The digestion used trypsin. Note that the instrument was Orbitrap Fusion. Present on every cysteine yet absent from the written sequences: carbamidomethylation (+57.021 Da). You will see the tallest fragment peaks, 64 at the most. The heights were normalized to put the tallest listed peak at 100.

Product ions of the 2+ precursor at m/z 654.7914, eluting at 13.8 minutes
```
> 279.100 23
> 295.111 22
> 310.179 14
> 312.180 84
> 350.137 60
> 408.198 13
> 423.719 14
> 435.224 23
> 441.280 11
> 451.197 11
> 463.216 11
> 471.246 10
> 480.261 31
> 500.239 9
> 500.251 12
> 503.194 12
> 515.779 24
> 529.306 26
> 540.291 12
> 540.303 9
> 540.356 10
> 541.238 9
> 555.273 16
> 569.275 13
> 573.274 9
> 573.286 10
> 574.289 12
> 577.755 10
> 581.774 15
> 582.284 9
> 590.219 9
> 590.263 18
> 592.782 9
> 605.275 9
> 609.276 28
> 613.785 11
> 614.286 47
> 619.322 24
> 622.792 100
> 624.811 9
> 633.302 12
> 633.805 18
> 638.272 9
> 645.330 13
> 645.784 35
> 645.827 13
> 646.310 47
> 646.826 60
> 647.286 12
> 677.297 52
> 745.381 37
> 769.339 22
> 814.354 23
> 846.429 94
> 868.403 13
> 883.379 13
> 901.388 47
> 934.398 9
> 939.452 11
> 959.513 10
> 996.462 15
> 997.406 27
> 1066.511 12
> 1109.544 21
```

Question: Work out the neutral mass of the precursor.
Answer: The neutral mass is 1307.568 Da, from (m/z − 1.00728) × 2.

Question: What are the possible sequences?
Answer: M[+15.9949]FLSHSYDHR
Posterior probability: 99%
Other contenders: -

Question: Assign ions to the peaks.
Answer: {"295.111": "b2", "312.180": "y2", "408.198": "b3", "451.197": "y7(2+)", "590.263": "y4", "622.792": "prec-CH4SO(2+)", "645.784": "prec-H2O(2+)", "677.297": "y5", "814.354": "y6", "883.379": "y7-H2O", "901.388": "y7", "996.462": "y8-H2O", "997.406": "b8"}
Probably co-isolated: AKLQVENSEYK, 2+, precursor 654.84. Ions: b4 441.280, y6 769.339, y7 868.403, y9 1109.544